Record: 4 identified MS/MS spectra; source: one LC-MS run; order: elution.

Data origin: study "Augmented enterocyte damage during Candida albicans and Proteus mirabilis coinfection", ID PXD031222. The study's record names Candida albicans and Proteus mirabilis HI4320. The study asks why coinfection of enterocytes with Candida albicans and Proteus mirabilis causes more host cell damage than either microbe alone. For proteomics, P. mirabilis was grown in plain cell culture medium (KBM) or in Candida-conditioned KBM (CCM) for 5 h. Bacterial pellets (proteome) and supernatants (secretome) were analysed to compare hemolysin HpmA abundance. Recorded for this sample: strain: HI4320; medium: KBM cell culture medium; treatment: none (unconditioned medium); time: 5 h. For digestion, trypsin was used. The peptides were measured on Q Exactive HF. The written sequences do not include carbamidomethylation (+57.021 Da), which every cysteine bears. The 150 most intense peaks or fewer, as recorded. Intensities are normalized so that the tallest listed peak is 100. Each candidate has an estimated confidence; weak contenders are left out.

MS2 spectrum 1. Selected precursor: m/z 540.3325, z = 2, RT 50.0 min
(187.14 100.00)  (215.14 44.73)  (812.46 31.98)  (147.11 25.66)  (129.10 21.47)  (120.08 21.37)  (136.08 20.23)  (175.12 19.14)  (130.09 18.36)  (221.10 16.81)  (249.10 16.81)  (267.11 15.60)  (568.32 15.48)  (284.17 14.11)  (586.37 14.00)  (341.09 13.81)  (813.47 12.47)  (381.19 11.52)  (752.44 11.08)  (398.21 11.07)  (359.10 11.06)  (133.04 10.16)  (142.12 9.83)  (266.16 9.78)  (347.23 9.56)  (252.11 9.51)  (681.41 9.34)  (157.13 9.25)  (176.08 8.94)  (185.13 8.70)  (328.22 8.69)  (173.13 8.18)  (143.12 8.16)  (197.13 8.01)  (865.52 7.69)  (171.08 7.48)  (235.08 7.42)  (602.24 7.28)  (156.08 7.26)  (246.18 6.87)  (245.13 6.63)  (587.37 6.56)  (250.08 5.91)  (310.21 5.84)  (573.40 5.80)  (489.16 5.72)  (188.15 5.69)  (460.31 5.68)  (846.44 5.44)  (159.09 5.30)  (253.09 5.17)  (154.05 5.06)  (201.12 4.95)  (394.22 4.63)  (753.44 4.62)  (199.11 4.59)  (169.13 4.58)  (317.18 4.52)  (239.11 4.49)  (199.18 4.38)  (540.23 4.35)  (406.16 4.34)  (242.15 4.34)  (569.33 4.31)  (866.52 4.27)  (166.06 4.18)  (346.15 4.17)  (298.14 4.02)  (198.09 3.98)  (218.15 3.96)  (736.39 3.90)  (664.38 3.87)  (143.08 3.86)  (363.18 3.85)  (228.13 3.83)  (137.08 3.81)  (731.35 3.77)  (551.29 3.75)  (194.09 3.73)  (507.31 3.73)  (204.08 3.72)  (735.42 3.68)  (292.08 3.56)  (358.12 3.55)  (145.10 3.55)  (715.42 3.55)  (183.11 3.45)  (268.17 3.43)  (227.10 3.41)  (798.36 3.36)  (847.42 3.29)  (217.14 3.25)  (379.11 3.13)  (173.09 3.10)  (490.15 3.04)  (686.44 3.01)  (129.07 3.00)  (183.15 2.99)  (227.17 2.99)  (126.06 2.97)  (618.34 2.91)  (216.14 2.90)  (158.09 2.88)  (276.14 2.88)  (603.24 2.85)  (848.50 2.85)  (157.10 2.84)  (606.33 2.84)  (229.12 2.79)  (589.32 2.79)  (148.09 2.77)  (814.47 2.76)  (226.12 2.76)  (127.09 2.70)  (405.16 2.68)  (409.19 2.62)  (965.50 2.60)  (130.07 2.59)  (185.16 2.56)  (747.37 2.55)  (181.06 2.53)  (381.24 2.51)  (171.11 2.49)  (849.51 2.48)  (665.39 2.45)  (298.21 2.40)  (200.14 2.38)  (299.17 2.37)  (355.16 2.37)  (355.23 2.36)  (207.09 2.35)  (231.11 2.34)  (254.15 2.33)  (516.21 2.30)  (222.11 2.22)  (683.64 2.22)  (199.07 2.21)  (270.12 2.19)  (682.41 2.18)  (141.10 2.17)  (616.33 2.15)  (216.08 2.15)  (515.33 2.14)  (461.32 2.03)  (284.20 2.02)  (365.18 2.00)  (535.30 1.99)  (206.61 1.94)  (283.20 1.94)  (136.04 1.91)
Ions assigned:
mz,ion
147.11,y1 +K
284.17,y2 +H
398.21,y3 +N
568.32,y5 +GI
681.41,y6 +L
752.44,y7 +A
865.52,y8 +L
215.14,b2 +TL
328.22,b3 +L
129.10,y1-18
130.09,y1-17
266.16,y2-18
381.19,y3-17
551.29,y5-17
664.38,y6-17
848.50,y8-17
197.13,b2-18
310.21,b3-18
187.14,a2
242.15,int. ALG
284.20,int. LGI
298.21,int. LLA
355.23,int. LALG
188.15,a2 M+1
216.14,b2 M+1
569.33,y5 M+1
665.39,y6-17 M+1
682.41,y6 M+1
753.44,y7 M+1
866.52,y8 M+1
Call: TLLALGINHK
How sure: 0.99
Monoisotopic mass: 1078.6499 Da; Protein match: Glutamyl-tRNA reductase (hemA, B4EVR6); Stretches of unproven order: T1-L2, G6-I7

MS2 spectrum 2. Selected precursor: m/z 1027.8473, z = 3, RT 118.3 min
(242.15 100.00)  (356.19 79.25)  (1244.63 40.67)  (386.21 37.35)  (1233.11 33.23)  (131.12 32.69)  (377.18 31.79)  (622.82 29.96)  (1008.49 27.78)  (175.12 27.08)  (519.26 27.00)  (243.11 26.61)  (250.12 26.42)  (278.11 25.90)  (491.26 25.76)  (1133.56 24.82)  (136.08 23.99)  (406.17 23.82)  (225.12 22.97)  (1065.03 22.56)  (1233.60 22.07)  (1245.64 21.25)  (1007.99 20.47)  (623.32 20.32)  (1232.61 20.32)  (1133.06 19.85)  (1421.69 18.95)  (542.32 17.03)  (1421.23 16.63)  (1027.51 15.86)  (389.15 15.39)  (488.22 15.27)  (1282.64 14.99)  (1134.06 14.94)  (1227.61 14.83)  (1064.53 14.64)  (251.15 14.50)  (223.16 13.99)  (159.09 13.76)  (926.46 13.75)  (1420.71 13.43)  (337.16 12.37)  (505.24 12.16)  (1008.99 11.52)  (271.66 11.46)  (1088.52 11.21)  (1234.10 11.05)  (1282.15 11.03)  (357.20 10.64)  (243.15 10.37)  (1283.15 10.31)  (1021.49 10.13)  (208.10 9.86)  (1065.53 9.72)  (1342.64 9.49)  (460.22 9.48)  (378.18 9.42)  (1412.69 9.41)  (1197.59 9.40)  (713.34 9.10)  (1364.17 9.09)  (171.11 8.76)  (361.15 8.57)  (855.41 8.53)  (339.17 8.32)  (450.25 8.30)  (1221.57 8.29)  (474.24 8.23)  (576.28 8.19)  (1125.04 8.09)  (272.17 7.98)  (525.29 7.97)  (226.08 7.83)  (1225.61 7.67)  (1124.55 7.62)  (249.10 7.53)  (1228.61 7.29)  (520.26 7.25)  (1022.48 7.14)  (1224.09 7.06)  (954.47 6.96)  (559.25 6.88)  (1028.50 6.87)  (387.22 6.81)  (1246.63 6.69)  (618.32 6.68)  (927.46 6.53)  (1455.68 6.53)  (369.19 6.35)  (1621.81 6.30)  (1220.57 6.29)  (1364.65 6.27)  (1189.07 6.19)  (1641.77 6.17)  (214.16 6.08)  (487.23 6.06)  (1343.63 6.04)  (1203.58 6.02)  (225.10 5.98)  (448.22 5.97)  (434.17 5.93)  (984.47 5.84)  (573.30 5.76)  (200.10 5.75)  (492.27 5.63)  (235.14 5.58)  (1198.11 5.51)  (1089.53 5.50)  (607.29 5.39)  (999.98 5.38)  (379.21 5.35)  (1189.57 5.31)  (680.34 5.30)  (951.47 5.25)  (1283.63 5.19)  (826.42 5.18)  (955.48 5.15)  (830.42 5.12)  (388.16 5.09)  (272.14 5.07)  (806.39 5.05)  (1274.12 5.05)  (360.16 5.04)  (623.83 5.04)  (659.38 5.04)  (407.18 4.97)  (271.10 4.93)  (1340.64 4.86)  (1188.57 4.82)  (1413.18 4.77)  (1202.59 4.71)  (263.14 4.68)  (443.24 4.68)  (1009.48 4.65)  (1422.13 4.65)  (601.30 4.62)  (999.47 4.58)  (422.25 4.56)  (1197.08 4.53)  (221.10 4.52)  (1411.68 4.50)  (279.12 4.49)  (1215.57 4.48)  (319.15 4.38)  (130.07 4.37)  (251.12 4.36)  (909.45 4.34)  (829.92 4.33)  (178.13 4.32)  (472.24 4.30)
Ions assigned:
mz,ion
175.12,y1 +R
386.21,y3 +PN
542.32,y4 +R
271.66,y4^2
472.24,y8^2
1244.63,y11 +SLT
622.82,y11^2
680.34,y12^2 +D
829.92,y14^2 +WI
1007.99,y17^2 +NNQ
1064.53,y18^2 +I
1133.06,y19^2 +H
1197.08,y20^2 +Q
1232.61,y21^2 +A
1282.15,y22^2 +V
909.45,y23^3 +Y
1420.71,y24^2 +N
242.15,b2 +IQ
356.19,b3 +N
519.26,b4 +Y
618.32,b5 +V
954.47,b8 +AQH
272.14,y2-17
369.19,y3-17
525.29,y4-17
855.41,y7-17
926.46,y8-17
1227.61,y11-17
1342.64,y12-17
999.47,y17-17^2
1124.55,y19-17^2
1188.57,y20-17^2
1224.09,y21-17^2
1411.68,y24-18^2
225.12,b2-17
339.17,b3-17
601.30,b5-17
1197.59,b21-17^2
214.16,a2
491.26,a4
171.11,int. VA
200.10,int. AQ
223.16,int. HI-28
235.14,int. YV-28
243.11,int. QN
250.12,int. NY-28
251.15,int. HI
263.14,int. YV
278.11,int. NY
337.16,int. AQH
377.18,int. NYV
379.21,int. QHI
406.17,int. QNY
448.22,int. NYVA
450.25,int. AQHI
487.23,int. NSER
505.24,int. QNYV
136.08,immonium Y
159.09,immonium W
243.15,b2 M+1
251.12,int. NY-28 M+1
279.12,int. NY M+1
357.20,b3 M+1
378.18,int. NYV M+1
387.22,y3 M+1
407.18,int. QNY M+1
492.27,a4 M+1
520.26,b4 M+1
623.32,y11^2 M+1
623.83,y11^2 M+2
830.42,y14^2 M+1
927.46,y8-17 M+1
955.48,b8 M+1
999.98,y17-17^2 M+1
1008.49,y17^2 M+1
1008.99,y17^2 M+2
1065.03,y18^2 M+1
1065.53,y18^2 M+2
1133.56,y19^2 M+1
1134.06,y19^2 M+2
1189.07,y20-17^2 M+1
1189.57,y20-17^2 M+2
1228.61,y11-17 M+1
1233.11,y21^2 M+1
1233.60,y21^2 M+2
1234.10,y21^2 M+3
1245.64,y11 M+1
1282.64,y22^2 M+1
1283.15,y22^2 M+2
Call: IQNYVAQHINNQWIDSLTANSERPNR
How sure: 0.90
Monoisotopic mass: 3080.5176 Da; Protein match: Phosphate acetyltransferase (pta, B4EZE0); Stretches of unproven order: I1-Q2, N10-Q12, W13-I14, S16-T18, A19-E22, P24-N25

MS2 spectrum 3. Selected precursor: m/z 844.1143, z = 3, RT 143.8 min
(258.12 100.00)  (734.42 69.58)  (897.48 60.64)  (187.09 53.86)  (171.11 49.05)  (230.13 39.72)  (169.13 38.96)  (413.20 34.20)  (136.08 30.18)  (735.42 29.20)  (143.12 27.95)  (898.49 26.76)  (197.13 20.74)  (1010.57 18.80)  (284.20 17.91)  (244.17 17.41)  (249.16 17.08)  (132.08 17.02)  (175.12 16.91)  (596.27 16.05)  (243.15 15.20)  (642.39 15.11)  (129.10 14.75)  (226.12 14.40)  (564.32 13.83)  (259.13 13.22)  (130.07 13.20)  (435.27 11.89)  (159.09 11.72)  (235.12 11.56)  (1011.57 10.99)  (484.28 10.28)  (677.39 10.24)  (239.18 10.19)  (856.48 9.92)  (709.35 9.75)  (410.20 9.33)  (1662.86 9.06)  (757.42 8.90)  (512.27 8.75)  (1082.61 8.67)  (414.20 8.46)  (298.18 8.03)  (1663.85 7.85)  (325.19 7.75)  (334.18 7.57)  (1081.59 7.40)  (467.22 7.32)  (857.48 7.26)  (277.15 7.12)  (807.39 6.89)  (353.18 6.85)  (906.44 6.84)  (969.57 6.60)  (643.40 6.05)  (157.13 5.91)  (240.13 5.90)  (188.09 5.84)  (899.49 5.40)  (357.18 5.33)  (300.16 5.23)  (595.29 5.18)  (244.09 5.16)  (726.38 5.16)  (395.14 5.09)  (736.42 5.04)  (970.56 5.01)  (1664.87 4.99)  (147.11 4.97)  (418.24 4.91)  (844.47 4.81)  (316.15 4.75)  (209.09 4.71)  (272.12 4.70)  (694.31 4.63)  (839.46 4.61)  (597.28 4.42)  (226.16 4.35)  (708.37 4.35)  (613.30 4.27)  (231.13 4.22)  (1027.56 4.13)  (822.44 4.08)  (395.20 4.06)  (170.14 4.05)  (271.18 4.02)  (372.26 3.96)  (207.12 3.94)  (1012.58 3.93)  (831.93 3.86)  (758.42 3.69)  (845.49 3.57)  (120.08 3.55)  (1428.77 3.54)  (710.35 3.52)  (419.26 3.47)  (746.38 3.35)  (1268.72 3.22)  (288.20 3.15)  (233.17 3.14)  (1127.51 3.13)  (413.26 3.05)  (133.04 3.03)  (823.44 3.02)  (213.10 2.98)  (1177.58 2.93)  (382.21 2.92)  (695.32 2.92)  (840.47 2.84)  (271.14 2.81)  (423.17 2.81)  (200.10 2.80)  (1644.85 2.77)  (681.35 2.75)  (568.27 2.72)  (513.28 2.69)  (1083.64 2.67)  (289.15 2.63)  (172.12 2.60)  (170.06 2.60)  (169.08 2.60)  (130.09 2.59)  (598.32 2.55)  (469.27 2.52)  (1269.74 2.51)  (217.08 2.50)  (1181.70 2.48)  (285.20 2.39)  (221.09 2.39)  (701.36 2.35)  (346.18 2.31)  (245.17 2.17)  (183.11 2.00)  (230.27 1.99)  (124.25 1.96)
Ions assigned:
mz,ion
147.11,y1 +K
244.17,y2 +P
372.26,y3 +K
642.39,y6 +GVN
757.42,y7 +D
856.48,y8 +V
969.57,y9 +L
1268.72,y11 +WL
1428.77,y12 +C
1662.86,y14 +PH
831.93,y14^2
258.12,b2 +AW
129.10,y1-18
130.09,y1-17
226.16,y2-18
469.27,y4-17
839.46,y8-17
1644.85,y14-18
230.13,a2
271.14,int. GVN
272.12,int. VDG
298.18,int. PVT
316.15,int. VTD
395.14,int. PHC
413.20,int. PVTD
512.27,int. PVTDV
694.31,int. PHCWL
807.39,int. PHCWLL
133.04,immonium C(cam)
159.09,immonium W
231.13,a2 M+1
245.17,y2 M+1
259.13,b2 M+1
414.20,int. PVTD M+1
695.32,int. PHCWL M+1
758.42,y7 M+1
1663.85,y14 M+1
1664.87,y14 M+2
Call: AWVPVTDVPHCWLLVDGVNKPK
How sure: 0.95
Monoisotopic mass: 2529.3202 Da; Protein match: Xaa-Pro dipeptidase (pepQ, B4EWE3); Stretches of unproven order: A1-W2, V3-V8, P9-H10, W12-L13, G17-N19

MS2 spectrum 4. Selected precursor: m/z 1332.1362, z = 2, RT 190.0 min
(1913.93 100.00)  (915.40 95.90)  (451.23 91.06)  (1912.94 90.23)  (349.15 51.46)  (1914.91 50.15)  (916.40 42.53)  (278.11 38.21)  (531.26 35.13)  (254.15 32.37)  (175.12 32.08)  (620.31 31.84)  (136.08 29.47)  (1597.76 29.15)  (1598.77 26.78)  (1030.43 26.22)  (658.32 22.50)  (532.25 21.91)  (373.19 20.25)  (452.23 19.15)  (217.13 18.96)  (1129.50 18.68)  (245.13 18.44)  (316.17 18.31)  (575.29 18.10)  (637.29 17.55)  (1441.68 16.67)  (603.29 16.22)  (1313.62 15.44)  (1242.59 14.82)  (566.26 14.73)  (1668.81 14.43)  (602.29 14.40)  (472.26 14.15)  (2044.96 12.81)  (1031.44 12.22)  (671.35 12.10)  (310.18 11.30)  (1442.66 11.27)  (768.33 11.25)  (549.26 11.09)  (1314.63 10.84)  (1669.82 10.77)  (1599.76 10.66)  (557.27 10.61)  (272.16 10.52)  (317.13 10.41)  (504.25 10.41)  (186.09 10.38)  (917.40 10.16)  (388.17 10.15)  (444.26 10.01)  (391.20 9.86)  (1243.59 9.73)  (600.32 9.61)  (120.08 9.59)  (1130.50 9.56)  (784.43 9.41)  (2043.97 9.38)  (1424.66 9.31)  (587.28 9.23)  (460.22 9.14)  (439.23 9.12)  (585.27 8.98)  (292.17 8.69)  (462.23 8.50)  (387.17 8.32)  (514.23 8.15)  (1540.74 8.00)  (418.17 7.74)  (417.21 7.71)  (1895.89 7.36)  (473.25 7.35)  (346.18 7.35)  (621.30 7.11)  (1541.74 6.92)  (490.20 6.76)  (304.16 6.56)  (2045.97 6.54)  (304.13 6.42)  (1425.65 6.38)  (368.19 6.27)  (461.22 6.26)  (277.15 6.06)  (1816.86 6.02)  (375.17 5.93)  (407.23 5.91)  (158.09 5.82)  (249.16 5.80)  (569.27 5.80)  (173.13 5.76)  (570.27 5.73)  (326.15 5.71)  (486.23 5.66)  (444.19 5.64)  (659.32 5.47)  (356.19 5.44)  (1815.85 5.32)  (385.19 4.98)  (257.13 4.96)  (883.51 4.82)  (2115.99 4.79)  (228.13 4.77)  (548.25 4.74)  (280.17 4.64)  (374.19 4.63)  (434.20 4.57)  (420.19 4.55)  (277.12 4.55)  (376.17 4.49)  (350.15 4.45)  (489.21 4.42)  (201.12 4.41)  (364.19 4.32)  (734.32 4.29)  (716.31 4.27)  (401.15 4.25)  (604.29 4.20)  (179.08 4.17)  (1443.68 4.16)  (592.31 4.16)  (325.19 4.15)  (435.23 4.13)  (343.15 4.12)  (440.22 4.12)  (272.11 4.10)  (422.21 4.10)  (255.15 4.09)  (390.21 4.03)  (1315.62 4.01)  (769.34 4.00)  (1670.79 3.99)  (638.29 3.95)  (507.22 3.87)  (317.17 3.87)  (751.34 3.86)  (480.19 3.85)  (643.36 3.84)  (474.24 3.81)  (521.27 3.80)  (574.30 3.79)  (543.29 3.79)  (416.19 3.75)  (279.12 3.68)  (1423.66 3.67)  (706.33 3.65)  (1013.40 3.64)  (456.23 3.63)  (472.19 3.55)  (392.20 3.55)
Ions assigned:
mz,ion
175.12,y1 +R
304.16,y2 +E
451.23,y3 +F
566.26,y4 +D
637.29,y5 +A
768.33,y6 +M
915.40,y7 +F
1030.43,y8 +D
1129.50,y9 +V
1242.59,y10 +L
1313.62,y11 +A
1441.68,y12 +Q
1540.74,y13 +V
1597.76,y14 +G
1668.81,y15 +A
1815.85,y16 +F
1912.94,y17 +P
2043.97,y18 +M
272.16,b3 +ASI
435.23,b4 +Y
549.26,b5 +N
620.31,b6 +A
751.34,b7 +M
158.09,y1-17
434.20,y3-17
548.25,y4-18
1013.40,y8-17
1423.66,y12-18
1424.66,y12-17
1895.89,y17-17
254.15,b3-18
417.21,b4-18
531.26,b5-18
532.25,b5-17
602.29,b6-18
603.29,b6-17
734.32,b7-17
407.23,a4
521.27,a5
592.31,a6
173.13,int. SI-28
186.09,int. NA
201.12,int. SI
217.13,int. PF-28
228.13,int. VQ
245.13,int. PF
249.16,int. IY-28
277.12,int. FE
277.15,int. IY
278.11,int. YN
279.12,int. FM
316.17,int. PFA
317.13,int. NAM
346.18,int. SIY-18
349.15,int. YNA
350.15,int. FMA
356.19,int. AGVQ
364.19,int. SIY
373.19,int. PFAG
376.17,int. MPF
391.20,int. IYN
462.23,int. IYNA
472.26,int. PFAGV
480.19,int. YNAM
600.32,int. PFAGVQ
120.08,immonium F
136.08,immonium Y
255.15,b3-18 M+1
374.19,int. PFAG M+1
452.23,y3 M+1
604.29,b6-17 M+1
638.29,y5 M+1
769.34,y6 M+1
916.40,y7 M+1
917.40,y7 M+2
1031.44,y8 M+1
1130.50,y9 M+1
1243.59,y10 M+1
1314.63,y11 M+1
1541.74,y13 M+1
1598.77,y14 M+1
1599.76,y14 M+2
1669.82,y15 M+1
1816.86,y16 M+1
1913.93,y17 M+1
Call: ASIYNAMPFAGVQALVDFMADFER
How sure: 0.99
Monoisotopic mass: 2662.2560 Da; Protein match: Phosphoserine aminotransferase (serC, B4ET24); Stretches of unproven order: A1-I3